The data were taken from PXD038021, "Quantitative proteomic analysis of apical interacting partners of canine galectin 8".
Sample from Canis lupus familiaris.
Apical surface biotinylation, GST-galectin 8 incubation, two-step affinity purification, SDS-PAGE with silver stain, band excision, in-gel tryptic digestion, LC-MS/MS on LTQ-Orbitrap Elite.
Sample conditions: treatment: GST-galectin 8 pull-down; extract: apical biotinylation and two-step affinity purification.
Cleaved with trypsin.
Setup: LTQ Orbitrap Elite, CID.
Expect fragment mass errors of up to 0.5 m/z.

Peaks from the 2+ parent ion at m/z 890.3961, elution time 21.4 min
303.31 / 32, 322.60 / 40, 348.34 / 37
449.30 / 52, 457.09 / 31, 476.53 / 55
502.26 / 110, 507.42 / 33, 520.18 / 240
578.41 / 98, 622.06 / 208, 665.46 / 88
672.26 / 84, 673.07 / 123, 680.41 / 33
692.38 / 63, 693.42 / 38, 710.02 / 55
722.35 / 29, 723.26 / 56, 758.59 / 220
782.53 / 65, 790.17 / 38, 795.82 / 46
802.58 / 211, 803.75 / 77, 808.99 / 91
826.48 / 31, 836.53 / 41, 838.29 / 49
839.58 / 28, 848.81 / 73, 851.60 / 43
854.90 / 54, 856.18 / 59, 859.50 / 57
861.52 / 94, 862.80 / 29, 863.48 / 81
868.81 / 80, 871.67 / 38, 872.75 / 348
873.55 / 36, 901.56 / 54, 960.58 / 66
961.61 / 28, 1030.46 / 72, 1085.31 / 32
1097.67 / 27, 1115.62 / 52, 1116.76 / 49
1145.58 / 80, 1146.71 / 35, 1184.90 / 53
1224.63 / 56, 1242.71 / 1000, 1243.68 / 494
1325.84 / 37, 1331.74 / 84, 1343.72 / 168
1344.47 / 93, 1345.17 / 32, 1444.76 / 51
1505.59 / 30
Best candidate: YTATTPDEVHSEC[+71.0371]QK
Estimated probability: 0.90
PTMs: propionamide on C13
Monoisotopic mass: 1778.7781 Da
Share of listed intensity explained: 58%
Bond coverage: 11 of 14
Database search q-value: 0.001
Order taken from the database: D7-E8, C13-K15
Fragment assignments:
* 449.30 = y3+
* 578.41 = y4+
* 665.46 = y5+
* 802.58 = y6+
* 901.56 = y7+
* 1145.58 = y9+
* 1242.71 = y10+
* 622.06 = y10++
* 1343.72 = y11+
* 672.26 = y11++
* 1444.76 = y12+
* 758.59 = y13++
* 808.99 = y14++
* 1115.62 = b10+
* 1331.74 = b12+
* 1224.63 = y10-H2O+
* 1325.84 = y11-H2O+
* 861.52 = b8-H2O+
* 960.58 = b9-H2O+
* 1097.67 = b10-H2O+
* 851.60 = a8+
* 803.75 = y6+ M+1
* 961.61 = b9-H2O+ M+1
* 1146.71 = y9+ M+1
* 1243.68 = y10+ M+1